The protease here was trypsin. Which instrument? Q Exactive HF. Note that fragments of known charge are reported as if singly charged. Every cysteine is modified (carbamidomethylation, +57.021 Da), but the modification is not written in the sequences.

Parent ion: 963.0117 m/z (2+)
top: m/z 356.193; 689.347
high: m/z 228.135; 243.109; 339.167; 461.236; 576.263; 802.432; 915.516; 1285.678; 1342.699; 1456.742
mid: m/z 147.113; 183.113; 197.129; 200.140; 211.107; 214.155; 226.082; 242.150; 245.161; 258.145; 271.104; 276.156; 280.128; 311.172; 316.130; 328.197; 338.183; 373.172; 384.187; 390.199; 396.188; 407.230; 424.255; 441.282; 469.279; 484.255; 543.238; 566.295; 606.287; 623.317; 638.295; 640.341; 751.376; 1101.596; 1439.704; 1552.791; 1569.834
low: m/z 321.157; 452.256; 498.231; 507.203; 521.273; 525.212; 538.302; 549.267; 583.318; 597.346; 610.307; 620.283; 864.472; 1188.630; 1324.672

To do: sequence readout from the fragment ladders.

The precursor ion at m/z 963.0117 carries charge 2+, so its neutral mass is 1924.009 Da.

From the C-terminus, the y series, with water plus one proton (19.018) as its origin:
y1 147.113: +128.095 = K
y2 276.156: +129.043 = E
y3 390.199: +114.043 = N
y4 461.236: +71.037 = A
y5 576.263: +115.027 = D
y6 689.347: +113.084 = L/I
y7 802.432: +113.085 = L/I
y8 915.516: +113.084 = L/I
y9 1101.596: +186.080 = W
y10 1188.630: +87.034 = S
y11 1285.678: +97.048 = P
y12 1342.699: +57.021 = G
y13 1456.742: +114.043 = N
y14 1569.834: +113.092 = L/I
From the end of the y ladder to the whole peptide (MH+): 355.18 = a gap (residues unknown)

b series from the N-terminal end, starting value H+ (1.007):
b2 228.135: +227.128 = a gap that may be A + R, or L/I + N, or Q + V (this step gives no order)
b3 356.193: +128.058 = Q
b4 469.279: +113.086 = L/I
b5 583.318: +114.039 = N
b6 640.341: +57.023 = G

Combined: {227.128}QLNGPSWLLLDANEK. These steps give only the mass of each gap. I and L are not distinguished.

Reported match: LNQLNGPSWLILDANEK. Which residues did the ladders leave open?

227.128 = LN (calculated 227.127)
Its calculated mass is 1924.005 Da, and the precursor gives 1924.009.

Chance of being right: 99%
Labelled peaks: y1 at 147.11, a2 at 200.14, b2-NH3 at 211.11, internal-QL-CO at 214.16, b2 at 228.14, internal-QL at 242.15, internal-NQ at 243.11, y2-H2O at 258.15, y2 at 276.16, a3 at 328.20, b3-H2O at 338.18, b3-NH3 at 339.17, b3 at 356.19, y3-NH3 at 373.17, y3 at 390.20, a4 at 441.28, y4 at 461.24, b4 at 469.28, internal-PSWL at 484.26, b5-NH3 at 566.30, y5 at 576.26, b5 at 583.32, b6-NH3 at 623.32, b6 at 640.34, y6 at 689.35, y7 at 802.43, y8 at 915.52, y9 at 1101.60, y10 at 1188.63, y11 at 1285.68, y12 at 1342.70, y13 at 1456.74, y14-NH3 at 1552.79, y14 at 1569.83